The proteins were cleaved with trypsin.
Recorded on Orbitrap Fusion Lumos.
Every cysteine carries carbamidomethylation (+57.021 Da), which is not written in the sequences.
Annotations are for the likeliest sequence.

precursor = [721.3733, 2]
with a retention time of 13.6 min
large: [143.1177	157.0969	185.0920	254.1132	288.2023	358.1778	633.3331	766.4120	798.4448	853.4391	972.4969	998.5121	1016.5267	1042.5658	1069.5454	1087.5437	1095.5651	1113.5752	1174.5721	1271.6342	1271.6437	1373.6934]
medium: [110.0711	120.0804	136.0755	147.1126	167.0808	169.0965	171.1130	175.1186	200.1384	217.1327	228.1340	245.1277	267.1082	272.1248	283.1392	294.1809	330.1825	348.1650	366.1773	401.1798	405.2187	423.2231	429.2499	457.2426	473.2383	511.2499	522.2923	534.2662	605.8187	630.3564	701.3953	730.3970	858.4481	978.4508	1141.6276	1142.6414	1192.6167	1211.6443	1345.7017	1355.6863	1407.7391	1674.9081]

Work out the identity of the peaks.
147.11	y1+
294.18	y2+
423.22	y3+
522.29	y4+
766.41	y6+
853.44	y7+
1087.54	y9+
1174.57	y10+
1271.63	y11+
171.11	b2+
143.12	a2+
254.11	internal-PSS-H2O
272.12	internal-PSS
473.24	internal-PFVE
120.08	Imm-F

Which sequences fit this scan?
- AVPSSFSPFVEFK	almost certain

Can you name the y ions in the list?
y1, y2, y3, y4, y6, y7, y9, y10 and y11.